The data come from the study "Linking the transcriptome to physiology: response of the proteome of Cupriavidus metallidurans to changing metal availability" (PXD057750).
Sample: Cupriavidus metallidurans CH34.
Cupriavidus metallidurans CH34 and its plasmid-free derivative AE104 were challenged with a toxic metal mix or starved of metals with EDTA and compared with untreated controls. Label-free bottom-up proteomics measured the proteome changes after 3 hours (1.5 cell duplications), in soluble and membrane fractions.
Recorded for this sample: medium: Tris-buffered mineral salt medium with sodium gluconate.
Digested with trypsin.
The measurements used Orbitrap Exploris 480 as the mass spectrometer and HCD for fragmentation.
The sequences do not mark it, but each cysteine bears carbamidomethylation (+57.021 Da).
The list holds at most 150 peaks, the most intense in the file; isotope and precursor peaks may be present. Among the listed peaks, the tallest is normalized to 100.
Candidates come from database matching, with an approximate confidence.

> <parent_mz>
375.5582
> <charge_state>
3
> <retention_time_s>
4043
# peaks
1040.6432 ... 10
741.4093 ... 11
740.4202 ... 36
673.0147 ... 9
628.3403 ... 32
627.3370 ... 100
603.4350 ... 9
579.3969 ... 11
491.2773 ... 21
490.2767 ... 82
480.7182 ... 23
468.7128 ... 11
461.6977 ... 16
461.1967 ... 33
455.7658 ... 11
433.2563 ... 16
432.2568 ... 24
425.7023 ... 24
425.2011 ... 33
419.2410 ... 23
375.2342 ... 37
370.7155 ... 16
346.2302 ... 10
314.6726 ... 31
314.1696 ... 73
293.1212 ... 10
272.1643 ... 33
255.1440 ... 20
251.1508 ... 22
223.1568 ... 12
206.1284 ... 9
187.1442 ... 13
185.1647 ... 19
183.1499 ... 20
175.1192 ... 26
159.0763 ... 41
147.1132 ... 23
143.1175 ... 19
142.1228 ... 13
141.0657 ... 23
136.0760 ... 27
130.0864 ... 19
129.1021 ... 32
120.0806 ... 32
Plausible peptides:
  ITGLIHAFPR (0.99)
Modifications: none
Formula: C53H85N15O12
Precursor error: +2.3 ppm
Share of listed intensity explained: 58%
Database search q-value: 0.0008
Observed mass: 1123.653 Da
Specificity: one end was not made by the enzyme
Residues whose order the peaks leave open: I1-T2, F8-P9
Ions assigned: 120.08 immonium F, 141.07 int(TG-H2O), 159.08 int(TG), 175.12 y1, 187.14 a2, 223.16 int(IH-CO), 251.15 int(IH), 255.14 y2-NH3, 272.16 b3, 314.17 y5²⁺, 314.67 y5²⁺+i, 370.72 y6²⁺, 419.24 y3, 455.77 y8²⁺, 490.28 y4, 491.28 y4+i, 627.34 y5, 628.34 y5+i, 740.42 y6